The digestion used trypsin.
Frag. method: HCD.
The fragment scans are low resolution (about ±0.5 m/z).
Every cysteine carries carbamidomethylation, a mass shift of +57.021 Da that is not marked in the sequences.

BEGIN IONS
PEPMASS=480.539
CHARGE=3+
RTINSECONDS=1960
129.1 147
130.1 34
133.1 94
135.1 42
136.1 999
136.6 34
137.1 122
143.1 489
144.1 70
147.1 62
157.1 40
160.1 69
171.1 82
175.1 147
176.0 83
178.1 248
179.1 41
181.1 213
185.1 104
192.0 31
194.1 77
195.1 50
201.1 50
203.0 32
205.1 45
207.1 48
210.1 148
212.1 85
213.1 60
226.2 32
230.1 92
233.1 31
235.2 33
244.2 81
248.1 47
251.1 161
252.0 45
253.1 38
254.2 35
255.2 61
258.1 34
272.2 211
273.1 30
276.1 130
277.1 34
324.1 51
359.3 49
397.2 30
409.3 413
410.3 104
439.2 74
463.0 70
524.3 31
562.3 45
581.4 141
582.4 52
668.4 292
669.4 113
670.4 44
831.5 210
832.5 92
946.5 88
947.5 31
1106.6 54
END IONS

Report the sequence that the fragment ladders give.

For the precursor at m/z 480.539 in charge state 3+, the neutral mass is 1438.595 Da.

y ladder as read from the C-terminus, with water plus a proton (19.018) as the base:
y1 175.1: +156.1 = R
y2 272.2: +97.1 = P
y3 409.3: +137.1 = H
y4 524.3: +115.0 = D
y5 581.4: +57.1 = G
y6 668.4: +87.0 = S
y7 831.5: +163.1 = Y
y8 946.5: +115.0 = D
y9 1106.6: +160.1 = C(+57.02)
What is left from the last y ion to MH+: 333.0 = maybe F + W, or M(+15.99) + W; order not shown

Putting the steps together: [333.0 Da]CDYSGDHPR. This is not a full sequence.

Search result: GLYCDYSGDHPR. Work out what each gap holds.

GLY weighs 333.169, for the gap of 333.0.
Its calculated mass is 1438.594 Da, and the precursor gives 1438.595.

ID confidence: near certain, 99%
Matched peaks: 136.1 [imm Y], 143.1 [a2], 171.1 [b2], 175.1 [y1], 255.2 [y2-NH3], 272.2 [y2], 409.3 [y3], 410.3 [y3 iso1], 524.3 [y4], 581.4 [y5], 582.4 [y5 iso1], 668.4 [y6], 669.4 [y6 iso1], 831.5 [y7], 832.5 [y7 iso1], 946.5 [y8], 947.5 [y8 iso1], 1106.6 [y9]